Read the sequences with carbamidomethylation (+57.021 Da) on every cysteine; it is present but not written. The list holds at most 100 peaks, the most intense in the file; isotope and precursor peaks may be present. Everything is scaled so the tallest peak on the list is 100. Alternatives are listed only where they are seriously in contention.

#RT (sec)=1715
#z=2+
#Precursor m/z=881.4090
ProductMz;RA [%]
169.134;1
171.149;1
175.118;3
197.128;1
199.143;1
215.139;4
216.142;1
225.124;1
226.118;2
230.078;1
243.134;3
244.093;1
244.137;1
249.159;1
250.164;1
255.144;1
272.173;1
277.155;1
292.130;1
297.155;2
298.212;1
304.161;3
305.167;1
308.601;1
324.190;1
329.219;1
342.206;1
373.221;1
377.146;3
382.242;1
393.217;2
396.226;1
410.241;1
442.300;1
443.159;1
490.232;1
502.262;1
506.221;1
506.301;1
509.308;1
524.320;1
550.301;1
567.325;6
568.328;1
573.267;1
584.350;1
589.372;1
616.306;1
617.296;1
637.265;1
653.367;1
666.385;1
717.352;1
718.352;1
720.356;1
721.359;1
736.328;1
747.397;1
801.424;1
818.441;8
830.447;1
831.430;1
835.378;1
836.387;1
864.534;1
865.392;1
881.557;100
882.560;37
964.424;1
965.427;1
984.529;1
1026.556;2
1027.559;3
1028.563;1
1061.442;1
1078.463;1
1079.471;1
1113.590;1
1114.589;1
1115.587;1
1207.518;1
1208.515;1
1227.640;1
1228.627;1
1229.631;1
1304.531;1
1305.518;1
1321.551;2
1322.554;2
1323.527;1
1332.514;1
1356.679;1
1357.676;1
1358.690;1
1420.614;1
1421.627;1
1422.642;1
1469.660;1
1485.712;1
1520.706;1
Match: EIVVNENEDTISDER, almost certain
Modified residues: none
Calculated monoisotopic mass: 1760.8065 Da
Precursor error: -1.7 ppm
Intensity explained: 14%
Backbone bonds with an ion: 11 of 14
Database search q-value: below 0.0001
From protein: E3 ubiquitin-protein ligase listerin (RKR1, Q04781)
Neutral mass: 1760.803 Da
Stretches of unproven order: E1-I2, T10-I11, S12-D13
Annotated peaks: y1 = 175.12, a2 = 215.14, a2 iso1 = 216.14, b2-H2O = 225.12, b2 = 243.13, b2 iso1 = 244.14, y2 = 304.16, y2 iso1 = 305.17, b3-H2O = 324.19, b3 = 342.21, y4 = 506.22, y6 = 720.36, y6 iso1 = 721.36, y7 = 835.38, y7 iso1 = 836.39, y8 = 964.42, y8 iso1 = 965.43, y9-NH3 = 1061.44, y9 = 1078.46, y9 iso1 = 1079.47, y10 = 1207.52, y11-NH3 = 1304.53, y11 = 1321.55, y11 iso1 = 1322.55, y12 = 1420.61, y12 iso1 = 1421.63, y12 iso2 = 1422.64

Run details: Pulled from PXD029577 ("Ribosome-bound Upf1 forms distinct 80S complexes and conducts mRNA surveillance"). Taxonomy: Saccharomyces cerevisiae. The study asks when and how the nonsense-mediated mRNA decay factors Upf1, Upf2 and Upf3 associate with ribosomes in yeast. FLAG-tagged wild-type and mutant Upf proteins were immunopurified with their bound ribosomes, and the input and immunopurified ribosome fractions were analysed by mass spectrometry. Biological triplicates of each strain were measured in technical triplicate. Sample conditions: method: Orbitrap Fusion Lumos, C-terminal FLAG tag dataset. Protein cleavage by trypsin.